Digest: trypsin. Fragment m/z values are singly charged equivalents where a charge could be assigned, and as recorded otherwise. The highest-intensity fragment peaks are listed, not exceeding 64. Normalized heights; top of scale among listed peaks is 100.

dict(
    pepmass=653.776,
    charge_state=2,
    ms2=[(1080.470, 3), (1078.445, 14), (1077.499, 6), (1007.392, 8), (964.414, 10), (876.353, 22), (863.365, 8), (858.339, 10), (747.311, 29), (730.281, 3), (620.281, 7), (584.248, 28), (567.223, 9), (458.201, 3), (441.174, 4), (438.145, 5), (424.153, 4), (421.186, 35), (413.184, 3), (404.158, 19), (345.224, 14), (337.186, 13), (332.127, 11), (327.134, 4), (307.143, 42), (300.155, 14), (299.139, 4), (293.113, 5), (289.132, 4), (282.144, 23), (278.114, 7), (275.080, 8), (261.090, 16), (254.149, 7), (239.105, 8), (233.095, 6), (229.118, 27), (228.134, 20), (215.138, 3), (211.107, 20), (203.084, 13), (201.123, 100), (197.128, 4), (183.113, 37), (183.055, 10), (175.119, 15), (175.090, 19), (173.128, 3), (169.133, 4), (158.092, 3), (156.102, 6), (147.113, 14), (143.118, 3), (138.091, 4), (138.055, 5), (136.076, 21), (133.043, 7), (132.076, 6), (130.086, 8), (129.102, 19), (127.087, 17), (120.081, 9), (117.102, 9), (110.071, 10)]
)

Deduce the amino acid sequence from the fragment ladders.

For precursor m/z 653.776 and charge 2+: neutral mass 1305.537 Da.

In the y series, reading runs from the C-terminus and begins at water plus a proton (19.018):
y1 147.113: +128.095 = K
y2 307.143: +160.030 = C(+57.02)
y3 421.186: +114.043 = N
y4 584.248: +163.062 = Y
y5 747.311: +163.063 = Y
y6 876.353: +129.042 = E
y7 1007.392: +131.039 = M
The gap from the last y ion to the whole peptide (MH+) is 299.15, which corresponds to a gap (could be L/I + W, in either order)

b series from the N-terminal end, starting value H+ (1.007):
b2 229.118: +228.111 = a gap (could be D + L/I, or E + V, or M + P, in either order)
b3 300.155: +71.037 = A

Result: {228.111}AMEYYNC[Carbamidomethyl]K, incomplete where a mass is shown.

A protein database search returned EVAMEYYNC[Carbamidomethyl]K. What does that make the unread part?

228.111: EV, 228.111 by calculation
Whole peptide: calculated 1305.537 Da, measured 1305.537.

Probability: 99%
Matched peaks: 147.113 [y1] | 307.143 [y2] | 421.186 [y3] | 584.248 [y4] | 747.311 [y5] | 876.353 [y6] | 1007.392 [y7] | 229.118 [b2] | 300.155 [b3] | 129.102 [y1-H2O] | 130.086 [y1-NH3] | 289.132 [y2-H2O] | 404.158 [y3-NH3] | 567.223 [y4-NH3] | 730.281 [y5-NH3] | 858.339 [y6-H2O] | 211.107 [b2-H2O] | 282.144 [b3-H2O] | 413.184 [b4-H2O] | 201.123 [a2] | 175.090 [int(AM-CO)] | 203.084 [int(AM)] | 233.095 [int(ME-CO)] | 261.090 [int(ME)] | 275.080 [int(NC[Carbamidomethyl])] | 278.114 [int(YN)] | 293.113 [int(EY)] | 299.139 [int(YY-CO)] | 327.134 [int(YY)] | 332.127 [int(AME)] | 424.153 [int(MEY)] | 438.145 [int(YNC[Carbamidomethyl])] | 441.174 [int(YYN)] | 133.043 [immonium C(cam)] | 136.076 [immonium Y]